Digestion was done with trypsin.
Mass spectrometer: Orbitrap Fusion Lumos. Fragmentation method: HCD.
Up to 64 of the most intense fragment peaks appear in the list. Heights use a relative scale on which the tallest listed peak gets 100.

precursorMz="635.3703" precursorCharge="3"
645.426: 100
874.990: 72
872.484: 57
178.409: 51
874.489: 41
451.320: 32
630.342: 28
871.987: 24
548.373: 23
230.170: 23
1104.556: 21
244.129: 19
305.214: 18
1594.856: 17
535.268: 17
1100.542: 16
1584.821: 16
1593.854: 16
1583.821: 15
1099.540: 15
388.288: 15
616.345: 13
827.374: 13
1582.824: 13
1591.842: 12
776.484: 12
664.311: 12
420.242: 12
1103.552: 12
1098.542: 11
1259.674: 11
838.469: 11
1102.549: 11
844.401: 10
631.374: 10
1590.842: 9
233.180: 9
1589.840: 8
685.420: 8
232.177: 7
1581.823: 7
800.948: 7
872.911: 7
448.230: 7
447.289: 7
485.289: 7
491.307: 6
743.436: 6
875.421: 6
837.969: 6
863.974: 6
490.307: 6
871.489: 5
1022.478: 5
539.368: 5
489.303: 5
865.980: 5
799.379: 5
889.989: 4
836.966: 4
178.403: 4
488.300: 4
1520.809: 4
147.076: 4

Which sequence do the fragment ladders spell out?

The precursor ion (m/z 635.3703, charge 3+) has a neutral mass of 1903.089 Da.

y ladder, starting at 19.018 for water plus a proton, read from the C-terminus:
y1 451.320: +432.302 = K(+304.21)
y2 548.373: +97.053 = P
y3 645.426: +97.053 = P
Last y ion to MH+: 1258.67 = a stretch that the mass alone does not identify

The b-ion series, read from the N-terminus, with a start of 1.007 (one proton):
b1 420.242: +419.235 = D with the terminal +304.21
b2 535.268: +115.026 = D
b3 664.311: +129.043 = E
b4 827.374: +163.063 = Y
b5 1259.674: +432.300 = K(+304.21)
Gap between the last b ion and the whole peptide (MH+, less water): 626.41 = a stretch that the mass alone does not identify

This spectrum was matched to [TMTpro]-DDEYK[TMTpro]PPK[TMTpro], which has a computed mass of 1903.087 Da.

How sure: 0.99
Peak labels:
mz,ion
645.426,y3
451.320,y1
630.342,b5(2+)
548.373,y2
305.214,cleaved tag
535.268,b2
827.374,b4
664.311,b3
420.242,b1
1259.674,b5
685.420,y6(2+)
539.368,y4(2+)
799.379,a4